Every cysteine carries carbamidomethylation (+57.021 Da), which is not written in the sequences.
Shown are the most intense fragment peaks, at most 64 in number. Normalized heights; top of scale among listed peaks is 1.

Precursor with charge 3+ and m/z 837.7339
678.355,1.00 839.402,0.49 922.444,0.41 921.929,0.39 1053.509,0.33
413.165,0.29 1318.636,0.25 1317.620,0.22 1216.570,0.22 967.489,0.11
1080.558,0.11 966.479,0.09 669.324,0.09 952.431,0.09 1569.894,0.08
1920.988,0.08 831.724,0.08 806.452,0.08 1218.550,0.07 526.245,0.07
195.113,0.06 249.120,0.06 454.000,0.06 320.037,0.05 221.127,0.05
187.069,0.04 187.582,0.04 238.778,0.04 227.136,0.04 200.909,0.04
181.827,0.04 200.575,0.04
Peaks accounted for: 678.355 -> y(6); 806.452 -> y(7); 966.479 -> y(8); 1053.509 -> y(9); 1216.570 -> y(10); 1317.620 -> y(11); 921.929 -> y(16)^2+; 669.324 -> b(5); 952.431 -> b(8); 831.724 -> parent-18^3+; 187.069 -> internal-GE; 221.127 -> internal-TF-28; 249.120 -> internal-TF; 413.165 -> internal-EPGE; 526.245 -> internal-PGEEI; 967.489 -> y(8) iso1
Sequences that fit:
1. KTFYEPGEEITYSCKPGYVSR (90%)
PTMs: only the fixed ones
Elemental formula: C113H167N27O36S
Error: +0.4 ppm
Intensity explained: 63%
Backbone bonds with an ion: 8 of 20
Organism: Homo sapiens
Neutral mass: 2510.180 Da
Order not fixed by the main ion series: K1-E5, P6-E8, E9-I10, P16-R21

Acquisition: The sample under study is from Homo sapiens. The sample: material: urine; method: MStern blot, Q Exactive, 75 min gradient, DDA. MS/MS fragmentation: HCD.